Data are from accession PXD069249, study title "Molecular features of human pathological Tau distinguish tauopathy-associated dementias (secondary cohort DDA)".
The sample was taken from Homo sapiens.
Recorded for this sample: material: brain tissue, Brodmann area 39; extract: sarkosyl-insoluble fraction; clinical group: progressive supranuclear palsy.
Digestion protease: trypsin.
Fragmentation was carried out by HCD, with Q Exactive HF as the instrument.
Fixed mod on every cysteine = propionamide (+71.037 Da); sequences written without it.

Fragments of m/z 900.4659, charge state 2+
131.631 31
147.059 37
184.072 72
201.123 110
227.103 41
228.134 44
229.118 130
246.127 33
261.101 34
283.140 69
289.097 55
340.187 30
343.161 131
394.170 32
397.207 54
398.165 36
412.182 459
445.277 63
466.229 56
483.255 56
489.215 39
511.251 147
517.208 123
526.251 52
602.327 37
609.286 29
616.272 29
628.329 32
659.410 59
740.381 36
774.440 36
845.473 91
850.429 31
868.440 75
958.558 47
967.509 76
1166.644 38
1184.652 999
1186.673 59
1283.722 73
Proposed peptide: DLNCVPEIADTLGAVAK
Assignment confidence: 99%
Other contenders: none found
Modifications: only the fixed ones | Share of listed intensity explained: 60% | Bond coverage: 9 of 16 | Protein match: Protein arginine N-methyltransferase 5 (PRMT5, O14744) | Position in protein: 19-35 | Measured neutral mass: 1798.917 Da | Stretches of unproven order: D1-L2, P6-E7, T11-L12, G13-K17
Identified fragments: 201.123 (a2+) | 227.103 (int. PE) | 228.134 (int. LN) | 229.118 (b2+) | 261.101 (int. NC-CO) | 289.097 (int. NC) | 340.187 (int. PEI) | 343.161 (b3+) | 445.277 (y5+) | 489.215 (a4+) | 517.208 (b4+) | 526.251 (int. PEIAD) | 616.272 (b5+) | 659.410 (y7+) | 774.440 (y8+) | 845.473 (y9+) | 958.558 (y10+) | 1166.644 (y12-H2O+) | 1184.652 (y12+) | 1283.722 (y13+)